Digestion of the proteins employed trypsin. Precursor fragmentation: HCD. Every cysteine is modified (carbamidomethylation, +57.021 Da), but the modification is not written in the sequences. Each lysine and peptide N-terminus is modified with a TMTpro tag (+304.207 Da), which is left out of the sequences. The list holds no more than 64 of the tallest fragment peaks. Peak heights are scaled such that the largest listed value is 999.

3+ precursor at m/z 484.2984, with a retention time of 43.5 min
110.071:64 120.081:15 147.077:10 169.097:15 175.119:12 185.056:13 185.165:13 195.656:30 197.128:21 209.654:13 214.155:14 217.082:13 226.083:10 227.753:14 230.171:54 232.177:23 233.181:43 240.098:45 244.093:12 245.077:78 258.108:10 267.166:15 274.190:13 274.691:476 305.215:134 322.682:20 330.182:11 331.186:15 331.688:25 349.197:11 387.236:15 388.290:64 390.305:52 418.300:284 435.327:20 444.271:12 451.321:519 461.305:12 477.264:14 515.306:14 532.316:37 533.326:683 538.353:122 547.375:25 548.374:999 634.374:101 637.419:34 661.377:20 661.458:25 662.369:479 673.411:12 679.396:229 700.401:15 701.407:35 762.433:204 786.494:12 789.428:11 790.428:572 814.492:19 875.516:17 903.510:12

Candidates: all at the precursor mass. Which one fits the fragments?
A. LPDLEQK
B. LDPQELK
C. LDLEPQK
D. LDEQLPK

Final answer: D, LDEQLPK. A count of matched b and y ions gives 2 for A, 3 for B, 3 for C and 9 for D.

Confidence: 99%
Peak identities: 217.082: internal DE-CO, 240.098: internal EQ-H2O, 245.077: internal DE, 258.108: internal EQ, 274.691: y2 2+, 305.215: cleaved tag, 390.305: a1, 418.300: b1, 451.321: y1, 533.326: b2, 548.374: y2, 634.374: a3, 661.458: y3, 662.369: b3, 762.433: a4, 790.428: b4, 875.516: a5, 903.510: b5